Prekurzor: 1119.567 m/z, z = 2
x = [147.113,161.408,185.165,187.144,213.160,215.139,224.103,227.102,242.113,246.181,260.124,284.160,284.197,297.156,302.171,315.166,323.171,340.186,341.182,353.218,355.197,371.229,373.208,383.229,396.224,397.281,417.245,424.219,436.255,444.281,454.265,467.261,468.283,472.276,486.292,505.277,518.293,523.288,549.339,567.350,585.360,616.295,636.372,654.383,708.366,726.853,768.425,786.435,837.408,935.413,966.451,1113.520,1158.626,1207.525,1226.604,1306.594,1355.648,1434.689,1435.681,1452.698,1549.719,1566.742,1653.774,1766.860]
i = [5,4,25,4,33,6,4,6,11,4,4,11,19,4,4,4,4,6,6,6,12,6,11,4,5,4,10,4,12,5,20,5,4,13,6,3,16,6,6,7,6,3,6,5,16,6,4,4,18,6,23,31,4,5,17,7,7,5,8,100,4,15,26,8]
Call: IVASTLSNPELFEEW[Trp->Kynurenin]TGNVK - probable
Chemical formula: C100H156N24O34 | Explained intensity: 82% | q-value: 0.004 | Source protein: Aspartate aminotransferase, cytoplasmic (GOT1, P17174) | Taxon: Homo sapiens | Observed mass: 2237.119 Da | Order not fixed by the main ion series: I1-V2, G17-N18
Ion assignments:
y12 1452.698
b2 213.160
y9 1113.520
y14 1653.774
a2 185.165
y8 966.451
b5-18 454.265
b3 284.197
y7 837.408
y10 1226.604
y5 518.293
y6 708.366
y13 1566.742
b5 472.276
int. AST-18 242.113
int. ASTL 373.208
int. STL-18 284.160
y4 417.245
y12-17 1435.681
y15 1766.860
y11 1355.648
b6-18 567.350
b6 585.360
int. PEL 340.186
b4-18 353.218
y12^2 726.853
int. TL 215.139
b4 371.229
int. PE 227.102
a5 444.281
b7-18 654.383
y12-18 1434.689
y1 147.113
int. STL 302.171
int. AST 260.124
b8-18 768.425
b8 786.435
int. TL-28 187.144
int. LSN-18 297.156
y2 246.181
int. LSN 315.166
y13-17 1549.719
int. PELFE 616.295

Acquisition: organism=Homo sapiens. Enzyme: trypsin. Setup: Q Exactive, HCD.